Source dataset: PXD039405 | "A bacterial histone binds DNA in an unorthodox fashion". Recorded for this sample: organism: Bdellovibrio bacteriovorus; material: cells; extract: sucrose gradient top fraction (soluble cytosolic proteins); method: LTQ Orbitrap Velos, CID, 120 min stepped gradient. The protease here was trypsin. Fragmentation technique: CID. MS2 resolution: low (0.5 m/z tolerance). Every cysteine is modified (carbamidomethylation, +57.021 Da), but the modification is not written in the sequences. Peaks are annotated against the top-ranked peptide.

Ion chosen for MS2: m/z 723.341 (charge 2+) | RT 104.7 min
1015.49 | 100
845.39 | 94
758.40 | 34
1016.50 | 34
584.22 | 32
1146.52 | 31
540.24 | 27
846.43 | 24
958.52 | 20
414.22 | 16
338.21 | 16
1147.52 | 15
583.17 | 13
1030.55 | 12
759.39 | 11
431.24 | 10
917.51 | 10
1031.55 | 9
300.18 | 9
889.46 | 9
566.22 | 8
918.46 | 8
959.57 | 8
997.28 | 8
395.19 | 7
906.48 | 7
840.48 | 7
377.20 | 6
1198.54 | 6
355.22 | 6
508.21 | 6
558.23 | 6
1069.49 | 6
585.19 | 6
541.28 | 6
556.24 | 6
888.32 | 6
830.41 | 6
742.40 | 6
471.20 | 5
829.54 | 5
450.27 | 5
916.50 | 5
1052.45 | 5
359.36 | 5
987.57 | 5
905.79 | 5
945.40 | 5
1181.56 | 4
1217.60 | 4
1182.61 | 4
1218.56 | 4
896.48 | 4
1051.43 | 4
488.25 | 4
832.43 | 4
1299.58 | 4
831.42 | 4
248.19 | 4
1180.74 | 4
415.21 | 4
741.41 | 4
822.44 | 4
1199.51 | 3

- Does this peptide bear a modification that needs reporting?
  No, none.

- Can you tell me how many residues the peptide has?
  Residue count: 14.

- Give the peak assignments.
  y9 1015.49, y7 845.39, y6 758.40, y9 M+1 1016.50, b7-NH3 584.22, y10 1146.52, y4 540.24, y7 M+1 846.43, y8 958.52, b5-NH3 414.22, y10 M+1 1147.52, b7-H2O 583.17, b9 759.39, b5 431.24, b4 300.18, b10-NH3 889.46, y8 M+1 959.57, b10 906.48, y3 377.20, b12 1198.54, b11 1069.49, b7-NH3 M+1 585.19, y4 M+1 541.28, b9-NH3 742.40, b6-NH3 471.20, b11-NH3 1052.45, b12-NH3 1181.56, y11 1217.60, b11-H2O 1051.43, b6 488.25, b13 1299.58, y2 248.19, b5-NH3 M+1 415.21

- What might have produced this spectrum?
  GGNAMGLSAFYETK
P(correct): 99%